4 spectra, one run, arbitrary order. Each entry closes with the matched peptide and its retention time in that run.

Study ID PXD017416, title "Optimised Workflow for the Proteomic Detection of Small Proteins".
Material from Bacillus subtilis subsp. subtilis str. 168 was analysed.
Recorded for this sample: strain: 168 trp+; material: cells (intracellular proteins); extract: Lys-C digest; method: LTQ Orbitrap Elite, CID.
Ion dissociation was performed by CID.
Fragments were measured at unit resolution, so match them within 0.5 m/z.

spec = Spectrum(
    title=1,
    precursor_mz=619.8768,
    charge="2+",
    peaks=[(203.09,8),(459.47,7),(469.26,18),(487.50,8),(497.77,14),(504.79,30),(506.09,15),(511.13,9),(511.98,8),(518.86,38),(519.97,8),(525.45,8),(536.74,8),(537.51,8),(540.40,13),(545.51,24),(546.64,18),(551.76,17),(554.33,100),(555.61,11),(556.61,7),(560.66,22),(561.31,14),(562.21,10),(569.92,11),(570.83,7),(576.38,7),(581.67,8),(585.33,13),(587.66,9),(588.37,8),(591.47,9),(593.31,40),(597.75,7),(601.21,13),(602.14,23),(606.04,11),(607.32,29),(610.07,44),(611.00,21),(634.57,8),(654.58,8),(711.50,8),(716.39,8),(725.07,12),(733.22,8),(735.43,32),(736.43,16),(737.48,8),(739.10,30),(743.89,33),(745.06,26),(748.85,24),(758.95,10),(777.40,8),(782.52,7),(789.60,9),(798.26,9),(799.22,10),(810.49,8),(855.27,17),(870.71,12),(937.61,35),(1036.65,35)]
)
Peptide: GIVVREPSVVAL, very high
Ion assignments:
- 554.33: b11^2+
- 518.86: b10^2+
- 937.61: b9
- 1036.65: b10
- 585.33: y6
- 870.71: y8
- 591.47: y11^2+
- 654.58: b6
- 525.45: b5
- 810.49: a8
- 203.09: y2
Eluted at 38.0 min

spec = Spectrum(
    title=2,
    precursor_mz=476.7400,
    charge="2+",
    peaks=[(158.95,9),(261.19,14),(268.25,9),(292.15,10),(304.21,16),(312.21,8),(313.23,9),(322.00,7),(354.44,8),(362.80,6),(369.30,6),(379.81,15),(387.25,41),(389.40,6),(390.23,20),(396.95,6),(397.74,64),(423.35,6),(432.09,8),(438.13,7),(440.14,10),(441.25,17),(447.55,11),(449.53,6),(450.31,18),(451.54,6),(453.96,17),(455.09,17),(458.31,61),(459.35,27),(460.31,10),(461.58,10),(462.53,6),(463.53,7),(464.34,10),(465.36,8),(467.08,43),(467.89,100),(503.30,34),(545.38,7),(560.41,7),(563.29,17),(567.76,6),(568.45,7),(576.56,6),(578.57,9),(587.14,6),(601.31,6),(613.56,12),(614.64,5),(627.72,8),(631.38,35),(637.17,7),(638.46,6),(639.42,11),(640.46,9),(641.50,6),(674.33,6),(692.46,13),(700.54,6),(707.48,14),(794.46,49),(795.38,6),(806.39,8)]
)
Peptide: ASYQLENK, very high
Ion assignments:
- 467.89: precursor-H2O^2+
- 397.74: y6^2+
- 794.46: y6
- 631.38: y5
- 503.30: y4
- 390.23: y3
- 450.31: b4
- 441.25: y7^2+
- 563.29: b5
- 304.21: b3-H2O
- 261.19: y2
- 692.46: b6
- 806.39: b7
- 545.38: b5-H2O
- 674.33: b6-H2O
- 795.38: y6 isotope
Eluted at 13.6 min

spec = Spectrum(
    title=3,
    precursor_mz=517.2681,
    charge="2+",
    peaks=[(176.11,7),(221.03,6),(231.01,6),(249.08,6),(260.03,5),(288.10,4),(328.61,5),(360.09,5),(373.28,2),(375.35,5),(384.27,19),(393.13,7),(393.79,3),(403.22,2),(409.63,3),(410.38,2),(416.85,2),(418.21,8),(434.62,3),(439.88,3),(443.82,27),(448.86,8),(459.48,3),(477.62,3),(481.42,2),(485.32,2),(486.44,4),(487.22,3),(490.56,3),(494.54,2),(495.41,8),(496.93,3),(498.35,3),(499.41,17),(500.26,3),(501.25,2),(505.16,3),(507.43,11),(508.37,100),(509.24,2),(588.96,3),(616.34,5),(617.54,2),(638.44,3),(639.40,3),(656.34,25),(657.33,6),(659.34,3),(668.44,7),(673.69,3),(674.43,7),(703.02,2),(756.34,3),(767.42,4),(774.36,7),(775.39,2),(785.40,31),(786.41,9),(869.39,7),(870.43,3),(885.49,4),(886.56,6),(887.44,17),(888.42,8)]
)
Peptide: FTEHTSAIK, very high
Ion assignments:
- 508.37: precursor-H2O^2+
- 785.40: y7
- 443.82: y8^2+
- 656.34: y6
- 384.27: y7-H2O^2+
- 887.44: b8
- 786.41: y7 isotope
- 888.42: b8 isotope
- 418.21: y4
- 774.36: b7
- 657.33: y6 isotope
- 221.03: a2
- 231.01: b2-H2O
- 249.08: b2
- 616.34: b5
- 360.09: b3-H2O
- 767.42: y7-H2O
- 756.34: b7-H2O
- 775.39: b7 isotope
Eluted at 11.0 min

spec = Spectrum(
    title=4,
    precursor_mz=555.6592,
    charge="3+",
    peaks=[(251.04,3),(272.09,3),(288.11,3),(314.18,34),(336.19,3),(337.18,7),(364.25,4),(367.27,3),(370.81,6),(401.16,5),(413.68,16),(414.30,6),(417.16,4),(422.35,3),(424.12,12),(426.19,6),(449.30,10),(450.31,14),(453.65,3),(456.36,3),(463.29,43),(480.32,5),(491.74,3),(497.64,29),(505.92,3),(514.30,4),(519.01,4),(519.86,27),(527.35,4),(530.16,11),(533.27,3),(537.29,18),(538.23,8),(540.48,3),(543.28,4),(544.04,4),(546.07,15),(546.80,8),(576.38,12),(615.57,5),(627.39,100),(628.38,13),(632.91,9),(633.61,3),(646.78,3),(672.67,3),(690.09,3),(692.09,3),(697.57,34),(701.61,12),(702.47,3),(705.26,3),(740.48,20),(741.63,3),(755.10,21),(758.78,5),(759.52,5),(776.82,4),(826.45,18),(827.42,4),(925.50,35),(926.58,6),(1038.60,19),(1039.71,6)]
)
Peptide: (+57.02)-VDELGRVVIPIELR, high
Ion assignments:
- 627.39: y5
- 463.29: b8^2+
- 925.50: b8
- 697.57: y12^2+
- 314.18: y5^2+
- 519.86: b9^2+
- 755.10: y13^2+
- 740.48: y6
- 1038.60: b9
- 826.45: b7
- 413.68: b7^2+
- 628.38: y5 isotope
- 576.38: y10^2+
- 632.91: y11^2+
- 926.58: b8 isotope
- 1039.71: b9 isotope
- 401.16: b3
- 827.42: b7 isotope
- 514.30: b4
- 417.16: y3
- 288.11: y2
- 272.09: b2
- 741.63: y6 isotope
Eluted at 49.2 min